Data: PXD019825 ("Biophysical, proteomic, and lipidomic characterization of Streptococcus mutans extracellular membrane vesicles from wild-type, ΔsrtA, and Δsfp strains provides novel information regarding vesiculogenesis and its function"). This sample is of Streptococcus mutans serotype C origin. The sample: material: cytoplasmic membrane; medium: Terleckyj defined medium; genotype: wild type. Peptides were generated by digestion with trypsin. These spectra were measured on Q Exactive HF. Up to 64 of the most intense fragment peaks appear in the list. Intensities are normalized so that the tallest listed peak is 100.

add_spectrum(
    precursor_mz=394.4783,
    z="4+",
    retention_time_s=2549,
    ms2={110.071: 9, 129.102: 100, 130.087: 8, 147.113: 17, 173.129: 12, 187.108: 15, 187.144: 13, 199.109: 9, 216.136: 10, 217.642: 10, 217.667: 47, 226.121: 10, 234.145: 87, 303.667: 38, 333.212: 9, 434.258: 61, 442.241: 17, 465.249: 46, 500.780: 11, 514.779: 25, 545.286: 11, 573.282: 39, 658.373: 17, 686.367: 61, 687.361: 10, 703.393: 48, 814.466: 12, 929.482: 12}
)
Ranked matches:
1. ARDVMIKDVITVSK: 0.99
Chemical formula: C68H123N19O21S
Calculated monoisotopic mass: 1573.8862 Da
Mass error: -1.3 ppm
Intensity explained: 72%
Cleavages seen: 10 of 13
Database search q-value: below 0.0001
Protein match: CBS domain-containing protein (IGS65_000445, A0AAX1K3D0)
Location: 77-90
Organism: Streptococcus mutans
Measured neutral mass: 1573.884 Da
Order taken from the database: A1-V4
Labelled peaks: {"147.113": "y1", "234.145": "y2", "333.212": "y3", "434.258": "y4", "442.241": "b4", "573.282": "b5", "686.367": "b6", "814.466": "b7", "929.482": "b8", "465.249": "b8++", "514.779": "b9++", "129.102": "y1-H2O", "130.087": "y1-NH3", "216.136": "y2-H2O", "545.286": "a5", "658.373": "a6", "187.108": "int(VS)"}